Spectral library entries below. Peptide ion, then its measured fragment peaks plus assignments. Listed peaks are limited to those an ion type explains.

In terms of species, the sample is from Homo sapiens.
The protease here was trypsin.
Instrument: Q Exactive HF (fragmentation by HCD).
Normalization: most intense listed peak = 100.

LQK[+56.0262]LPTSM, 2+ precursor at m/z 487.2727
> 70.066,100 [imm(P)]
> 426.272,63 [b3]
> 150.059,52 [y1]
> 86.097,46 [imm(L/I)]
> 237.091,37 [y2]
> 539.356,22 [b4]
> 104.054,19 [imm(M)]
> 101.072,11 [imm(Q)]
> 242.151,10 [b2]
> 435.190,10 [y4]
> 219.081,8 [y2-H2O]
> 84.045,7 [imm(Q-NH3)]
> 225.124,5 [b2-NH3]
> 409.246,5 [b3-NH3]
> 417.183,4 [y4-H2O]
> 511.362,4 [a4]
> 408.263,3 [b3-H2O]
> 214.155,2 [a2]
> 522.333,2 [b4-NH3]
Conf.: 90%